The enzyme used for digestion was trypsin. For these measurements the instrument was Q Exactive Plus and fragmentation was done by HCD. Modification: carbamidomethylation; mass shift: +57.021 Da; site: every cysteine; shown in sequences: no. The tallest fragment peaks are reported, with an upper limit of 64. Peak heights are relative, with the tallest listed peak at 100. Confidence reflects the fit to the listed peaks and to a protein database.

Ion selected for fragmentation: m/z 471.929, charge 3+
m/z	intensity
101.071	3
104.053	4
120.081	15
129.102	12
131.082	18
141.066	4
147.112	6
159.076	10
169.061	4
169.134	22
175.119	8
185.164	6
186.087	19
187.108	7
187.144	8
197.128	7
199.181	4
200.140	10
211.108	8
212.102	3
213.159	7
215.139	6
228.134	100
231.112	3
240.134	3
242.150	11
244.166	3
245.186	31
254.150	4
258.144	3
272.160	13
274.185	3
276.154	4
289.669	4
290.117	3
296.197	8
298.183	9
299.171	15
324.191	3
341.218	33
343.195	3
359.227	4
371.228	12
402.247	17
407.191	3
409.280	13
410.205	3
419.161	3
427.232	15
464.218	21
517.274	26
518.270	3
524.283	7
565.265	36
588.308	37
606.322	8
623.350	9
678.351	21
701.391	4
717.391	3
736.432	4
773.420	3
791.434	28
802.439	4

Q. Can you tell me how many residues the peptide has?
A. It contains 13 residues.

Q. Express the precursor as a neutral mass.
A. By the relation M = (m/z − 1.00728) × 3, M is 1412.765 Da.

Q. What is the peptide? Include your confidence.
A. ANLQPVLITGMEK, probability 99%

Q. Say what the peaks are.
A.
565.265,y5
791.434,y7
678.351,y6
464.218,y4
186.087,b2
427.232,b4
299.171,b3
272.160,ITG internal
129.102,y1-H2O
623.350,b6
606.322,b6-NH3
524.283,b5
147.112,y1
276.154,y2
254.150,ITG-H2O internal
169.061,b2-NH3
736.432,b7
104.053,imm. M
101.071,imm. Q
258.144,y2-H2O
410.205,b4-NH3
773.420,y7-H2O
290.117,TGM internal
407.191,y3
419.161,TGME internal

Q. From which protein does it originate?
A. Thioredoxin reductase (trxB, P0A9P5), residues 28 to 40.

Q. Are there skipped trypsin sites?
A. No, none.